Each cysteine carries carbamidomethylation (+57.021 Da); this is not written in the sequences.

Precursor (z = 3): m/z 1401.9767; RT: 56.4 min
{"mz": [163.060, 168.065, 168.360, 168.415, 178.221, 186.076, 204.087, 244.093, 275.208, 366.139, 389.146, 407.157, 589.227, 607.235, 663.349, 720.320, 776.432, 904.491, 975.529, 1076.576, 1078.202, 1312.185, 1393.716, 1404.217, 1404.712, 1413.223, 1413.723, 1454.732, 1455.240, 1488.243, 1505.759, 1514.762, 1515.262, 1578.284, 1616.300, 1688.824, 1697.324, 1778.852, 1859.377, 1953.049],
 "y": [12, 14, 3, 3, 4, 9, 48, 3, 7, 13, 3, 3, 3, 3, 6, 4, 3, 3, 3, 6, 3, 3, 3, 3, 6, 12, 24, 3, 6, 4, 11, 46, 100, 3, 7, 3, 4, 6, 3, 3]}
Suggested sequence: ENYAELLEDAFLKN[+1378.4757]VTAQICIDKK (prob. 90%)
Modified residues: an N-glycan of composition HexNAc2Hex6 on N14; Molecular formula: C177H287N33O81S; Monoisotopic mass: 4202.9074 Da; Error: +0.2 ppm; Share of listed intensity explained: 81%; Cleavages seen: 10 of 23; Taxon: Homo sapiens; Observed mass: 4202.908 Da
Assignments: 168.07 is HexNAc-2H2O oxonium; 186.08 is HexNAc-H2O oxonium; 204.09 is HexNAc oxonium; 244.09 is b2; 275.21 is y2; 366.14 is HexHexNAc oxonium; 389.15 is b3-18; 407.16 is b3; 589.23 is b5-18; 607.24 is b5; 663.35 is y5; 720.32 is b6; 776.43 is y6; 904.49 is y7; 975.53 is y8; 1076.58 is y9; 1413.22 is Y0^2; 1413.72 is Y0^2 13C; 1514.76 is Y1^2; 1515.26 is Y1^2 13C; 1616.30 is Y2^2; 1697.32 is Y3^2; 1859.38 is Y5^2

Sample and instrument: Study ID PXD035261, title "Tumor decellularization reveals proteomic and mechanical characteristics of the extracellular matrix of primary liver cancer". Species sampled: Homo sapiens. Enzyme: trypsin. Spectra were acquired by HCD fragmentation; the instrument was Orbitrap Fusion Lumos.